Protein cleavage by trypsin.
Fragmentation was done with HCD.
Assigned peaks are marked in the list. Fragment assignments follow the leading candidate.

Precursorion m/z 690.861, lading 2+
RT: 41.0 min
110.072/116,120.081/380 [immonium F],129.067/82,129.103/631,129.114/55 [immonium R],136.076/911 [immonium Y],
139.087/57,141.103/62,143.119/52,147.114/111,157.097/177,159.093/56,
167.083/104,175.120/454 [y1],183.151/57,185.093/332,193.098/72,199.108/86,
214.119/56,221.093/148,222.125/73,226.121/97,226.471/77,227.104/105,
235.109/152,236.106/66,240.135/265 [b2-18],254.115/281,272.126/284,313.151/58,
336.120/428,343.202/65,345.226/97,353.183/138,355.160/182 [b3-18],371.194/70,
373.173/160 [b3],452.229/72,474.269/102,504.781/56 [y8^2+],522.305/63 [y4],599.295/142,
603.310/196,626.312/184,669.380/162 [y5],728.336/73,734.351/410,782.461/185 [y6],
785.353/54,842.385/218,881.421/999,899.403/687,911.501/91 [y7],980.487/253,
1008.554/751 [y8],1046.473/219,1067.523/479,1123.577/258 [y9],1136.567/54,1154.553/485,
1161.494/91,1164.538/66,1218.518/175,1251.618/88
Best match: EKDPELFYLAR [99%]
Mods: none
Molecular formula: C64H97N15O19
Calculated mass: 1379.7085 Da
Intensity explained: 30%
Bonds covered: 7 of 10
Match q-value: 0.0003
Order not shown by the fragments: E1-K2, Y8-A10
Likely interfering peptide: GAPSSVFMEEAVR (2+, m/z 690.33): b2 129.07, b3 226.12, b4 313.15, y3 345.23, y4 474.27, y5 603.31, y6 734.35, y7 881.42, y8 980.49, y9 1067.52, y10 1154.55